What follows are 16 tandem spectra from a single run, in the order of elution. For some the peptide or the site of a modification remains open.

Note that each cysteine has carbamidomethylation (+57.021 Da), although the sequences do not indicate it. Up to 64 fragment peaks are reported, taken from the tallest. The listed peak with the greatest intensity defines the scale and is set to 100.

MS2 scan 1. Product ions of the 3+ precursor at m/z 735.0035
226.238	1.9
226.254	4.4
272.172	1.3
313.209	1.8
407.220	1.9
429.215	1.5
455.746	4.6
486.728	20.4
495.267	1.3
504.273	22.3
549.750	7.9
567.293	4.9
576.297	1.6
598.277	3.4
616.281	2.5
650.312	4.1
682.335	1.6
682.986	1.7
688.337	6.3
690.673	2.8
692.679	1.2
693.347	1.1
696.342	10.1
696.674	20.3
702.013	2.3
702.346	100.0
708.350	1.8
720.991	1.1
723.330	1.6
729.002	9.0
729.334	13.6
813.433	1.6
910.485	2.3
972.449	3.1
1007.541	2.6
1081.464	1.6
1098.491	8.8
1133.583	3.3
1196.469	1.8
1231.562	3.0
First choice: RREESGAAN(+0.98)GS(+79.97)PPPSGGSRPR
Certainty: 0.90
Alternative assignments: none
Monoisotopic mass: 2201.9927 Da
Explained intensity: 77%
Protein match: Eukaryotic translation initiation factor 4B3 (EIF4B3, Q9SZP8)
Neutral mass: 2201.989 Da
Peak assignments:
272.172  y2
313.209  b2
407.220  y8(2+)
429.215  b8(2+)
455.746  y9(2+)
486.728  b9(2+)
495.267  y10-H2O(2+)
504.273  y10(2+)
549.750  b11-H3PO4(2+)
567.293  y12-H3PO4(2+)
598.277  b12-H3PO4(2+)
616.281  y12(2+)
702.346  precursor-H3PO4(3+)
729.002  precursor-H2O(3+)
729.334  precursor-NH3(3+)
813.433  y8
910.485  y9
972.449  b9
1007.541  y10
1098.491  b11-H3PO4
1133.583  y12-H3PO4
1196.469  b11
1231.562  y12

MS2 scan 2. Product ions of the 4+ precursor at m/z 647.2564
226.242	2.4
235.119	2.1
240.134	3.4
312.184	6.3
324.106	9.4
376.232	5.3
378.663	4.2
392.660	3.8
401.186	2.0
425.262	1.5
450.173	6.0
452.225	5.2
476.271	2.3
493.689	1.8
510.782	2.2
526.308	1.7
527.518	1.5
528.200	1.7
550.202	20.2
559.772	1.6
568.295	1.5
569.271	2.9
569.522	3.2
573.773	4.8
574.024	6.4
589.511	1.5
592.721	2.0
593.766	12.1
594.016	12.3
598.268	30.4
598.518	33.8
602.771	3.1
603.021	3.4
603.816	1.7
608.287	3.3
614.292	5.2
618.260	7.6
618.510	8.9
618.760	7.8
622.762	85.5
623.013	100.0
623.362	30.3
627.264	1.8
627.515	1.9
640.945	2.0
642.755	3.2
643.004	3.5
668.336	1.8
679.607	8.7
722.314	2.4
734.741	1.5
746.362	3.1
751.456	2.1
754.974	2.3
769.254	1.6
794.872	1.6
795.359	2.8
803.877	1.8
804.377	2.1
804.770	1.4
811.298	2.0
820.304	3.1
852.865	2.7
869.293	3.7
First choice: RS(+79.97)PEPHDSS(+79.97)EADS(+79.97)AEKPTHIR
Certainty: 0.80
Alternative assignments: RS(+79.97)PEPHDS(+79.97)SEADS(+79.97)AEKPTHIR (prob. 0.15)
The doubt is over which residue is modified.
Neutral mass: 2584.996 Da
Peak assignments under the best match:
235.119  internal PH
312.184  y5(2+)
324.106  b2
376.232  y6(2+)
392.660  b6(2+)
401.186  b7-H3PO4(2+)
425.262  y3
450.173  b7(2+)
452.225  b4-H3PO4
476.271  y8(2+)
493.689  b8(2+)
510.782  y9-H3PO4(2+)
526.308  y4
528.200  b9-H3PO4(2+)
550.202  b4
559.772  y9(2+)
568.295  y10-H3PO4(2+)
592.721  b10-H3PO4(2+)
603.816  y11-H3PO4(2+)
622.762  precursor-H3PO4(4+)
623.013  precursor-H3PO4(4+) iso1
623.362  y5
642.755  precursor-H2O(4+)
643.004  precursor-NH3(4+)
668.336  y12-H3PO4(2+)
679.607  y17(3+)
734.741  b12(2+)
751.456  y6
754.974  y19(3+)
769.254  b13-H3PO4(2+)
804.770  b14-H3PO4(2+)
852.865  y15-H3PO4(2+)
869.293  b15-H3PO4(2+)

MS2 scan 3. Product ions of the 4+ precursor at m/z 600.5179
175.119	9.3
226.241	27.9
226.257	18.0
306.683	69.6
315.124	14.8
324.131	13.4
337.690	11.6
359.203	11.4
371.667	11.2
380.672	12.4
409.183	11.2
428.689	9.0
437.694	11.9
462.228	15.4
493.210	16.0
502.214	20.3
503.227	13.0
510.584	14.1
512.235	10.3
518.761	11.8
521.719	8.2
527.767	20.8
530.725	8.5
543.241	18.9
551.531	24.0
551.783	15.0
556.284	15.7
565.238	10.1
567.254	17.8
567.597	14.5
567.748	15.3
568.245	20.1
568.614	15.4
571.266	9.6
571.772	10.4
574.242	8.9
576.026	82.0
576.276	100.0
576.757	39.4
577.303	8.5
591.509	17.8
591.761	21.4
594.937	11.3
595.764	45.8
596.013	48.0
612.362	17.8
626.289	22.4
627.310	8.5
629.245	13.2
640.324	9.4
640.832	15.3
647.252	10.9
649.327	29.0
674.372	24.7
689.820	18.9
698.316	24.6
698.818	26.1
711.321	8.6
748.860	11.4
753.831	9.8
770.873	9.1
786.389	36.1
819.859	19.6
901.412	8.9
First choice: EHNHELGGEGSVEETT(+79.97)PRPSR isolated at M+1
Certainty: 0.90
Alternative assignments: EHNHELGGEGSVEET(+79.97)TPRPSR isolated at M+1 (prob. 0.05)
The doubt is over which residue is modified.
Monoisotopic mass: 2397.0346 Da
Explained intensity: 52%
Neutral mass: 2398.042 Da (M+1 peak)
Peak assignments under the best match:
175.119  y1
306.683  y5(2+)
315.124  b5-H2O(2+)
324.131  b5(2+)
359.203  y3
371.667  b6-H2O(2+)
380.672  b6(2+)
409.183  b7(2+)
428.689  b8-H2O(2+)
437.694  b8(2+)
493.210  b9-H2O(2+)
502.214  b9(2+)
503.227  y8-H2O(2+)
512.235  y8(2+)
521.719  b10-H2O(2+)
527.767  y9-H3PO4(2+)
530.725  b10(2+)
565.238  b11-H2O(2+)
567.748  y9-H2O(2+)
568.245  y9-NH3(2+)
574.242  b11(2+)
576.757  y9(2+)
577.303  y10-H3PO4(2+)
595.764  precursor-H2O(4+)
596.013  precursor-NH3(4+)
612.362  y5
626.289  y10(2+)
629.245  b5-H2O
647.252  b5
649.327  y12-H3PO4(2+)
698.316  y12(2+)
698.818  y12(2+) iso1
711.321  y19(3+)
753.831  y13-H2O(2+)
770.873  y15-H3PO4(2+)
819.859  y15(2+)

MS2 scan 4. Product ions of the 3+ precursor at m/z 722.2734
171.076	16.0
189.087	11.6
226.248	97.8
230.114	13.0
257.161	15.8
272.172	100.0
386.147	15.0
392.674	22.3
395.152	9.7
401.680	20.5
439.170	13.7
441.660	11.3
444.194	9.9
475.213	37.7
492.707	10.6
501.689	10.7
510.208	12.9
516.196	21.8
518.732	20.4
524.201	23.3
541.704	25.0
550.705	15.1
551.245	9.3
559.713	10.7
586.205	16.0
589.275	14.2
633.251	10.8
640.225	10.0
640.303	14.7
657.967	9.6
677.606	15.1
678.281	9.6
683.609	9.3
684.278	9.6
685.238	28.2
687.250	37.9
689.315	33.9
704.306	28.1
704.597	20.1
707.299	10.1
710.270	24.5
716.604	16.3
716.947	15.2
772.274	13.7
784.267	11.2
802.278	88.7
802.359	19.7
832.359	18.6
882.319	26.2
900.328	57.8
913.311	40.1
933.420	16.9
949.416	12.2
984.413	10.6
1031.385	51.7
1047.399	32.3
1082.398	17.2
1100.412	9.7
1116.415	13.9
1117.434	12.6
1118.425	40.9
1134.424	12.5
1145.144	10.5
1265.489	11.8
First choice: unidentified
Neutral mass: 2163.798 Da

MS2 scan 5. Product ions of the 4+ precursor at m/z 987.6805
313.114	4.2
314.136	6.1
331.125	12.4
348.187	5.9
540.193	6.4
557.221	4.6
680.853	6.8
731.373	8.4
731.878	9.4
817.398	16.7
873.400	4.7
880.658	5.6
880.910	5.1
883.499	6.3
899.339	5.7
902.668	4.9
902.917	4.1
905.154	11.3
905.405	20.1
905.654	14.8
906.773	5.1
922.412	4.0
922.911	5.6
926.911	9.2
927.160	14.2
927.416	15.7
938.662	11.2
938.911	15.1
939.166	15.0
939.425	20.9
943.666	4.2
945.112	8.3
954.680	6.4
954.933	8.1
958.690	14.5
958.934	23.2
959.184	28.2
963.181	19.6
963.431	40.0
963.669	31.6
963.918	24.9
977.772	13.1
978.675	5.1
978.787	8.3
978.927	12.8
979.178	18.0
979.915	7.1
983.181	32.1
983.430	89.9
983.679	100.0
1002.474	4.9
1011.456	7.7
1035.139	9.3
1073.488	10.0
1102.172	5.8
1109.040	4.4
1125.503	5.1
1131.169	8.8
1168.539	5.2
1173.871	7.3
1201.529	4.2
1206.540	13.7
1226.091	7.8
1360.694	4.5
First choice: QDSPESSNATN(+0.98)GAAS(+79.97)PHASAHSATETPNHEHLSVVNSK
Certainty: 0.70
Alternative assignments: QDSPESSN(+0.98)ATNGAAS(+79.97)PHASAHSATETPNHEHLSVVNSK (prob. 0.10)
Neutral mass: 3946.693 Da
Peak assignments under the best match:
313.114  b3-H2O
314.136  internal SPE
331.125  b3
348.187  y3
540.193  b5-NH3
557.221  b5
680.853  y12(2+)
731.373  y13(2+)
731.878  y13(2+) iso1
817.398  y23(3+)
883.499  y8
899.339  b9-NH3
905.154  y35(4+)
905.405  y35(4+) iso1
905.654  y35(4+) iso2
926.911  y36(4+)
927.160  y36(4+) iso1
927.416  y36(4+) iso2
939.425  y27(3+)
963.181  precursor-H3PO4(4+)
963.431  precursor-H3PO4(4+) iso1
977.772  y28(3+)
983.181  precursor-H2O(4+)
983.430  precursor-NH3(4+)
983.679  precursor-NH3(4+) iso1
1011.456  y29(3+)
1035.139  y30(3+)
1131.169  y33(3+)
1206.540  y35(3+)
1360.694  y12

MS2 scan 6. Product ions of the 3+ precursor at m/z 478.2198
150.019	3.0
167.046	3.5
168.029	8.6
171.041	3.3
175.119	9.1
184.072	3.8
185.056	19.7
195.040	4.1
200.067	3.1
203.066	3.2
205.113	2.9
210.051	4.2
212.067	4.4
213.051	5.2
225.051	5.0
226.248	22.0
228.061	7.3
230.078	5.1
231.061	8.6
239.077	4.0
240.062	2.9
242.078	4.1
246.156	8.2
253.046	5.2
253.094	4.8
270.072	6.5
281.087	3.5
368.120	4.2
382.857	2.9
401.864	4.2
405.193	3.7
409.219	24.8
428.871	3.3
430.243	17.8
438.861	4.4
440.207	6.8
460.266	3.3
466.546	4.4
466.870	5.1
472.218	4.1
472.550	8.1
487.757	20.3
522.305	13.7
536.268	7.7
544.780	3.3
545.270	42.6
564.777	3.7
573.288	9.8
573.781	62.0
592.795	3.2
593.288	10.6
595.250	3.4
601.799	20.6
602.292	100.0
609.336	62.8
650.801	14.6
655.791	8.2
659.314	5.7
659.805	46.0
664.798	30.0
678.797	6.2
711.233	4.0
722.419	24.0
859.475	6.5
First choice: NDGGN(+0.98)DHISLYAR
Certainty: 0.95
Alternative assignments: none
Monoisotopic mass: 1431.6379 Da
Explained intensity: 71%
Neutral mass: 1431.638 Da
Peak assignments:
175.119  y1
203.066  internal N(+0.98)D-CO
205.113  y3(2+)
212.067  b2-H2O
213.051  b2-NH3
230.078  b2
231.061  internal N(+0.98)D
246.156  y2
253.094  internal DH
270.072  b3-NH3
368.120  internal N(+0.98)DH
382.857  y10(3+)
401.864  y11(3+)
409.219  y3
430.243  y7(2+)
440.207  y12(3+)
472.218  precursor-H2O(3+)
472.550  precursor-NH3(3+)
487.757  y8(2+)
522.305  y4
536.268  y9-H2O(2+)
545.270  y9(2+)
564.777  y10-H2O(2+)
573.781  y10(2+)
593.288  y11-H2O(2+)
602.292  y11(2+)
609.336  y5
650.801  y12-H2O(2+)
659.805  y12(2+)
711.233  b7
722.419  y6
859.475  y7

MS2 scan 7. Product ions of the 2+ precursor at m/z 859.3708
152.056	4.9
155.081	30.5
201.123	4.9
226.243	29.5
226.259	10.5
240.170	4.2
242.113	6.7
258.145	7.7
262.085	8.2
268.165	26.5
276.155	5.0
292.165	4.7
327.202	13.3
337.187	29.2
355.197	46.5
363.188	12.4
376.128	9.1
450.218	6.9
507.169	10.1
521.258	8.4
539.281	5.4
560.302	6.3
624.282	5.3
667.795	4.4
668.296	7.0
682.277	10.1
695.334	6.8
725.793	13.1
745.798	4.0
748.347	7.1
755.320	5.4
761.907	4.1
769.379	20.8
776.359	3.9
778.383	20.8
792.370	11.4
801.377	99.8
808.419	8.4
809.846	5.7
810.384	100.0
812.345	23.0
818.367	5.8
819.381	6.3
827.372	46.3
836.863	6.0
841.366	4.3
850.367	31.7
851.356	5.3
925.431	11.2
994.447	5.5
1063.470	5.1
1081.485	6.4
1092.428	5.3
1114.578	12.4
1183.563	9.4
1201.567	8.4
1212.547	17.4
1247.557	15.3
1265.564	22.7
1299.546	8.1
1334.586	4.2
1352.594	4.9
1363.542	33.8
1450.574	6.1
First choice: PGLSPSSS(+79.97)IGSM(+15.99)ASSEK
Certainty: 0.95
Alternative assignments: none
Monoisotopic mass: 1716.7277 Da
Explained intensity: 60%
Neutral mass: 1716.727 Da
Peak assignments:
155.081  b2
201.123  internal LS
240.170  a3
258.145  y2-H2O
268.165  b3
276.155  y2
327.202  a4
337.187  b4-H2O
355.197  b4
363.188  y3
450.218  y4
521.258  y5
539.281  b6
668.296  y6
682.277  y13(2+)
695.334  b8-H3PO4
725.793  y14(2+)
748.347  y8-CH4SO
755.320  y7
808.419  b9-H3PO4
810.384  precursor-H3PO4(2+)
812.345  y8
827.372  precursor-CH4SO(2+)
850.367  precursor-H2O(2+)
925.431  y9
994.447  y10-H3PO4
1081.485  y11-H3PO4
1092.428  y10
1265.564  y13-H3PO4
1299.546  y13-CH4SO
1352.594  y14-H3PO4
1363.542  y13
1450.574  y14

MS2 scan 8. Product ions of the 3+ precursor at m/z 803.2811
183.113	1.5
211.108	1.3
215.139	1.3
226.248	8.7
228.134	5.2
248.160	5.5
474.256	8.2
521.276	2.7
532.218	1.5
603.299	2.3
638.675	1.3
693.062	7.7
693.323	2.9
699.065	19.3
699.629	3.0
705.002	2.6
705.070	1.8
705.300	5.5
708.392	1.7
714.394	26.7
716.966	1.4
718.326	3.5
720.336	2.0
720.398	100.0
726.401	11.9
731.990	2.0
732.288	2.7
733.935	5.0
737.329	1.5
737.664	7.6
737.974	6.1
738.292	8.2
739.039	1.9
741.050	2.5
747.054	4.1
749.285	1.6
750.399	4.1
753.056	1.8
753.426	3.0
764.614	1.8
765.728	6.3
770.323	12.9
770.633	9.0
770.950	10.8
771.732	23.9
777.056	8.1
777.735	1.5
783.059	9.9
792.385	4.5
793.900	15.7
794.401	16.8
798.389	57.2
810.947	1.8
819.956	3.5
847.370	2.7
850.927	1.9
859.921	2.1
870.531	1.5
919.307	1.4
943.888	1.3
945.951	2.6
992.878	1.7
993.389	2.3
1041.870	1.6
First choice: LNLDRS(+79.97)S(+79.97)GDES(+79.97)M(+15.99)EDEPETK
Certainty: 0.75
Alternative assignments: none
Neutral mass: 2406.821 Da
Peak assignments:
211.108  b2-NH3
228.134  b2
248.160  y2
474.256  y4
532.218  y9-H3PO4(2+)
603.299  y5
718.326  y6
847.370  y7
1041.870  y17-H3PO4(2+)

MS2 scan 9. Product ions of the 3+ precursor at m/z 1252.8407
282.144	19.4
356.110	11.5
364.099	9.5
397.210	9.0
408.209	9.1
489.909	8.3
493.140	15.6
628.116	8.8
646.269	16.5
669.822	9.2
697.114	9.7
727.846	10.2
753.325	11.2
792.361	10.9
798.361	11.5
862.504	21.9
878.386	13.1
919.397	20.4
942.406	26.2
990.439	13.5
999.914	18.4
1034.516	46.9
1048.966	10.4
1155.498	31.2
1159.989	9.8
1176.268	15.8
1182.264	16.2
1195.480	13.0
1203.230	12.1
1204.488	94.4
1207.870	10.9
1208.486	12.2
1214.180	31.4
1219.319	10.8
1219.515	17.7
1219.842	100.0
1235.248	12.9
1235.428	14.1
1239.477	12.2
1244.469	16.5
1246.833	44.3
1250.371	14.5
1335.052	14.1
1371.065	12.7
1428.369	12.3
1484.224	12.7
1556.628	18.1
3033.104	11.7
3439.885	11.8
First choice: KSGEEDSSVAGGDES(+79.97)EIDEGDEDQSLEKEESSSSK isolated at M+1
Certainty: 0.90
Alternative assignments: none
Monoisotopic mass: 3754.4862 Da
Explained intensity: 46%
Neutral mass: 3755.500 Da (M+1 peak)
Peak assignments:
408.209  y4
646.269  b6
669.822  y12(2+)
753.325  y7
919.397  b9
942.406  y17(2+)
990.439  b10
999.914  y18(2+)
1155.498  y21-H3PO4(2+)
1195.480  y21-H2O(2+)
1204.488  y21(2+)
1219.515  b13
1219.842  precursor-H3PO4(3+)
1246.833  precursor-NH3(3+)

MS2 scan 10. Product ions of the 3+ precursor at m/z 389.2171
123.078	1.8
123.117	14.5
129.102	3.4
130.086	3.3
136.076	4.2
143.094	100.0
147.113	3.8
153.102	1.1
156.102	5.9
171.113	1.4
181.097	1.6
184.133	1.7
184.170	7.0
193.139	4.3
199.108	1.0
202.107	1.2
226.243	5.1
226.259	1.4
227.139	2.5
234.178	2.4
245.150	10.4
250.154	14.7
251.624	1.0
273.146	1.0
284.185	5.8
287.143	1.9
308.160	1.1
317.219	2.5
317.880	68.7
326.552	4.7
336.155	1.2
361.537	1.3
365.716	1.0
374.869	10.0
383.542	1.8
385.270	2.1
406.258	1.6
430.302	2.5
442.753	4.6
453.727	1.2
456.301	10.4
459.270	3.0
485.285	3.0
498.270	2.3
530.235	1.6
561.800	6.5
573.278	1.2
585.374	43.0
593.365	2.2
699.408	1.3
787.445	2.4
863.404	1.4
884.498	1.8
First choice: TPT(-18.01)PGHYLGLK
Certainty: 0.30
Alternative assignments: T(-18.01)PTPGHYLGLK (prob. 0.10)
The doubt is over which residue is modified.
Neutral mass: 1164.629 Da
Peak assignments under the best match:
129.102  y1-H2O
130.086  y1-NH3
136.076  immonium Y
147.113  y1
171.113  a2
181.097  b2-H2O
199.108  b2
287.143  b6(2+)
317.219  y3
365.716  y6(2+)
383.542  precursor-NH3(3+)
430.302  y4
442.753  y8(2+)
453.727  b9(2+)
573.278  b6
593.365  y5
787.445  y7
884.498  y8

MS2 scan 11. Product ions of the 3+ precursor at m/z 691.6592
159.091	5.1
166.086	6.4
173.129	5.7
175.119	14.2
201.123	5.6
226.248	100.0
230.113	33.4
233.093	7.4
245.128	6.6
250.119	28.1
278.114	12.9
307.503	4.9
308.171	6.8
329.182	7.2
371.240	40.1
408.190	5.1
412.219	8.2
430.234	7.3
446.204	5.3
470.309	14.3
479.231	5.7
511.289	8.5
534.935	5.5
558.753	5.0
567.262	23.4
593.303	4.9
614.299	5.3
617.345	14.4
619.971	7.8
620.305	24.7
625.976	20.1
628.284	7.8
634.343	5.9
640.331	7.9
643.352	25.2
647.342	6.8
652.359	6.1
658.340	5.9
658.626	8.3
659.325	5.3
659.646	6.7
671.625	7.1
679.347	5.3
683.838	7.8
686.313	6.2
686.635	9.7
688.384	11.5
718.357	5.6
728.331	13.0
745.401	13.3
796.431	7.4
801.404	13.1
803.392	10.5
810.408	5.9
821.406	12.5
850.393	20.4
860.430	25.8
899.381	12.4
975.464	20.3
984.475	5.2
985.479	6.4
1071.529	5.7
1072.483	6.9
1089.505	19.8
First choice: TQVTVEYYNDN(+0.98)GAM(+15.99)VPVR
Certainty: 0.99
Alternative assignments: none
Monoisotopic mass: 2071.9521 Da
Explained intensity: 39%
Neutral mass: 2071.956 Da
Peak assignments:
175.119  y1
230.113  b2
329.182  b3
371.240  y3
412.219  b4-H2O
430.234  b4
470.309  y4
479.231  y9-H2O(2+)
511.289  b5-H2O
617.345  y5
640.331  b6-H2O
658.340  b6
688.384  y6
745.401  y7
796.431  y8-CH4SO
803.392  b7-H2O
821.406  b7
860.430  y8
975.464  y9
984.475  b8
985.479  b8 iso1
1072.483  y10-NH3
1089.505  y10

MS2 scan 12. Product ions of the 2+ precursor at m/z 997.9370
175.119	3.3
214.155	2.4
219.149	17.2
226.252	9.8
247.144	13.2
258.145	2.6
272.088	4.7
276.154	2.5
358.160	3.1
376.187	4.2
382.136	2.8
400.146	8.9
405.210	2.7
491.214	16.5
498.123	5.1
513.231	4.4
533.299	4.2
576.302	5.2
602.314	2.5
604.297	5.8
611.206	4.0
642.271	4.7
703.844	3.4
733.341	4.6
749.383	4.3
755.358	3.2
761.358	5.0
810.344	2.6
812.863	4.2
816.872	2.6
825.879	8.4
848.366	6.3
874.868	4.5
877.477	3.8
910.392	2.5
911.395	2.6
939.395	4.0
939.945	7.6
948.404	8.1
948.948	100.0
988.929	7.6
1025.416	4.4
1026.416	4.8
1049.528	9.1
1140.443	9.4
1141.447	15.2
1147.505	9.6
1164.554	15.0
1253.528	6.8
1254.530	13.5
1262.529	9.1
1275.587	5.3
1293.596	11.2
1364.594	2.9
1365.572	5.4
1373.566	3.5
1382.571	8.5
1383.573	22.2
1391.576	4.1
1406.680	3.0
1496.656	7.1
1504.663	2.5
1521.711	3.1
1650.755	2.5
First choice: FVEDIEN(+0.98)GDKFS(+79.97)GSLEK
Certainty: 0.90
Alternative assignments: none
Monoisotopic mass: 1993.8558 Da
Explained intensity: 61%
Protein match: Probable receptor-like protein kinase At3g17420 (At3g17420, Q9LRP3)
Neutral mass: 1993.859 Da
Peak assignments:
219.149  a2
247.144  b2
258.145  y2-H2O
276.154  y2
358.160  internal EDI
376.187  b3
491.214  b4
576.302  a5
602.314  y6-H3PO4
604.297  b5
703.844  y13-H3PO4(2+)
733.341  b6
749.383  y7-H3PO4
761.358  y14-H3PO4(2+)
810.344  y14(2+)
825.879  y15-H3PO4(2+)
848.366  b7
874.868  y15(2+)
877.477  y8-H3PO4
948.948  precursor-H3PO4(2+)
988.929  precursor-H2O(2+)
1049.528  y10-H3PO4
1147.505  y10
1164.554  y11-H3PO4
1262.529  y11
1293.596  y12-H3PO4
1364.594  b12-H3PO4
1373.566  y12-H2O
1391.576  y12
1406.680  y13-H3PO4
1504.663  y13
1521.711  y14-H3PO4
1650.755  y15-H3PO4

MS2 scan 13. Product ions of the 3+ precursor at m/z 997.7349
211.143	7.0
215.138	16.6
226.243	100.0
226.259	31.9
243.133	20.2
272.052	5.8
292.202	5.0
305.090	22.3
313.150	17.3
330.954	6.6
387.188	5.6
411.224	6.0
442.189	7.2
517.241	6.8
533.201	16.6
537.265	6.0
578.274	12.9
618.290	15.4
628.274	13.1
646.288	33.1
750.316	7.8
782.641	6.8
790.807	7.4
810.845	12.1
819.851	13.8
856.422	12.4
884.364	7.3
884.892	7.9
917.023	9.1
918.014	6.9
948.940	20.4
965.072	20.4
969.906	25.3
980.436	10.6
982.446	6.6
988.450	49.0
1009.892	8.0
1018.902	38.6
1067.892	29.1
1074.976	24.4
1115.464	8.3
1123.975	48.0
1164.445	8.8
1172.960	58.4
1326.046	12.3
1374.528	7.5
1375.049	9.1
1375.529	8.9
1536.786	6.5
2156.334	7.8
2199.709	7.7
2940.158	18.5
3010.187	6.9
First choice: IESGCVPLPAYGS(+79.97)PEGS(+79.97)NGHAGDEGASSK isolated at M+1
Certainty: 0.40
Alternative assignments: IESGCVPLPAY(+79.97)GS(+79.97)PEGSNGHAGDEGASSK isolated at M+1 (prob. 0.10)
The doubt is over which residue is modified.
Neutral mass: 2990.183 Da (M+1 peak)
Peak assignments under the best match:
215.138  a2
243.133  b2
305.090  internal SGC
387.188  b4
578.274  y6
618.290  a6
628.274  b6-H2O
646.288  b6
750.316  y8
856.422  b8
1018.902  y21-H3PO4(2+)
1067.892  y21(2+)
1123.975  y23-H3PO4(2+)
1164.445  y23-NH3(2+)
1172.960  y23(2+)
1374.528  y27(2+)

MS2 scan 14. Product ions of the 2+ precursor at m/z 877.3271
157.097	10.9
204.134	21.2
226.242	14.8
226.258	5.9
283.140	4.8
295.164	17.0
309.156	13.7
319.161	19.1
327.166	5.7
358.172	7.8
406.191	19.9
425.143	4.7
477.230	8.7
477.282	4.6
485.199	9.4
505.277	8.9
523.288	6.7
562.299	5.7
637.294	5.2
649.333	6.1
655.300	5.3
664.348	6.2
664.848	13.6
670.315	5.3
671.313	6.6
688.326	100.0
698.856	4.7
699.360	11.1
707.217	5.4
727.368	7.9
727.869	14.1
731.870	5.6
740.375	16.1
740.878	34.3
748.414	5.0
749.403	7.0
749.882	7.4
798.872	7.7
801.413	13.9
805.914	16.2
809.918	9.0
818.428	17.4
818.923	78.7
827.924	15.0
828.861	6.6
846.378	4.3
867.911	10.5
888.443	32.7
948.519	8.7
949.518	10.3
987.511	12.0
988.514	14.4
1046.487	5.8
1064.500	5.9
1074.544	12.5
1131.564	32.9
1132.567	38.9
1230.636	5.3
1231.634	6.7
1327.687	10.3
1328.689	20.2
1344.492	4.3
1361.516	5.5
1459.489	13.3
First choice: AANTPAEYDS(+79.97)DDEYL
Certainty: 0.55
Alternative assignments: none
Neutral mass: 1752.640 Da
Peak assignments:
295.164  y2
358.172  b4
406.191  y3-H2O
637.294  b7-H2O
655.300  b7
1361.516  b13-H3PO4
1459.489  b13

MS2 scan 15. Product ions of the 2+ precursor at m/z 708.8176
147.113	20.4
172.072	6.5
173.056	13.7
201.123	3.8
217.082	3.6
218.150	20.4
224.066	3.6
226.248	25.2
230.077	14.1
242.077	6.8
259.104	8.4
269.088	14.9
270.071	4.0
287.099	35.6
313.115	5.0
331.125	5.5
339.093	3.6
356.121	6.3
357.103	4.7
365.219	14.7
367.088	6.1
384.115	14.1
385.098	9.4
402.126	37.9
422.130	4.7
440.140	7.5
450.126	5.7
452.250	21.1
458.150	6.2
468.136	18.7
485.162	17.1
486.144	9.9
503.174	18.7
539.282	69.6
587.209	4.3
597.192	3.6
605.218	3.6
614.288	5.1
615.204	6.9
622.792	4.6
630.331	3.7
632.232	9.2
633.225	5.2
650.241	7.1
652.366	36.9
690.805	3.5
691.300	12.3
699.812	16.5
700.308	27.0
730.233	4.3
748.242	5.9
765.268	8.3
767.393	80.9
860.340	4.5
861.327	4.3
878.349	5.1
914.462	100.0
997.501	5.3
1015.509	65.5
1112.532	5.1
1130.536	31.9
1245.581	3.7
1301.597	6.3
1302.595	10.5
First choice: N(+0.98)GNDTFDISSFAK
Certainty: 0.98
Alternative assignments: none
Monoisotopic mass: 1415.6205 Da
Explained intensity: 83%
Neutral mass: 1415.621 Da
Peak assignments:
147.113  y1
172.072  internal GN
173.056  b2
201.123  y2-NH3
217.082  internal DT
218.150  y2
230.077  internal ND
259.104  a3
269.088  b3-H2O
270.071  b3-NH3
287.099  b3
313.115  internal NDT-H2O
331.125  internal NDT
365.219  y3
384.115  b4-H2O
385.098  b4-NH3
402.126  b4
452.250  y4
485.162  b5-H2O
486.144  b5-NH3
503.174  b5
539.282  y5
622.792  y11(2+)
632.232  b6-H2O
650.241  b6
652.366  y6
699.812  precursor-H2O(2+)
700.308  precursor-NH3(2+)
748.242  b7-NH3
765.268  b7
767.393  y7
860.340  b8-H2O
861.327  b8-NH3
878.349  b8
914.462  y8
997.501  y9-H2O
1015.509  y9
1112.532  y10-H2O
1130.536  y10
1301.597  y12

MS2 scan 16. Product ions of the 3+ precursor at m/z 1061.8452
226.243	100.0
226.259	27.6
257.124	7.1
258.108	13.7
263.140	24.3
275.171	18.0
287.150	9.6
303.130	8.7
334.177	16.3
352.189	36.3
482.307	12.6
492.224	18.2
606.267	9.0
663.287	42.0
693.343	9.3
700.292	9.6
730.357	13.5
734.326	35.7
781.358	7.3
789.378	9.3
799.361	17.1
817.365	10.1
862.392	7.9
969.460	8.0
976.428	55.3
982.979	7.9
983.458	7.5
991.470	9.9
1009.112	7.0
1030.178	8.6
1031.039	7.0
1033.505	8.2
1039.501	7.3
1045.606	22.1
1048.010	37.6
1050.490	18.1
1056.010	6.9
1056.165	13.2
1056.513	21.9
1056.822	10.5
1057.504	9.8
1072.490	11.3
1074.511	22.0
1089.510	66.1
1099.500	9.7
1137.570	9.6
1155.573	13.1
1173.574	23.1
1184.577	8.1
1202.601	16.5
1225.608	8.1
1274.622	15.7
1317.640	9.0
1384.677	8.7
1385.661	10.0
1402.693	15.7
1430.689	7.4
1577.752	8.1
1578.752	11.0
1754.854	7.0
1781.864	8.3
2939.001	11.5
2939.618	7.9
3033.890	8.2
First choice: GSGTP(+15.99)TGGSVGSIVTQGFFNNIINQAGNGCAGK
Certainty: 0.70
Alternative assignments: none
Neutral mass: 3182.514 Da
Peak assignments:
257.124  internal QAG
275.171  y3
303.130  b4
492.224  y5
606.267  y6
663.287  y7
700.292  b9-H2O
734.326  y8
789.378  y15(2+)
799.361  b10-H2O
817.365  b10
862.392  y9
976.428  y10
1056.165  precursor-NH3(3+)
1072.490  y11-NH3
1074.511  b13
1089.510  y11
1155.573  y22(2+)
1173.574  b14
1202.601  y12
1274.622  b15
1384.677  y28(2+)
1385.661  b16-NH3
1402.693  b16
1430.689  y14
1577.752  y15
1578.752  y15 iso1
1781.864  y17

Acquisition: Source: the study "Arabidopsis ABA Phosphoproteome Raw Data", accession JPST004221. Sample species: Arabidopsis thaliana. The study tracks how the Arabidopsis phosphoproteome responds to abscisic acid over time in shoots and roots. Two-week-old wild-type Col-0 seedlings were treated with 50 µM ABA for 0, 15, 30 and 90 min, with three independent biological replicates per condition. Experimental condition: strain: Col-0; genotype: wild type; material: root; treatment: abscisic acid (ABA); dose: 50 µM; time: 0 min; extract: phosphopeptide enrichment (HAMMOC). Enzyme: trypsin. Fragmentation by HCD; spectra measured on Q Exactive.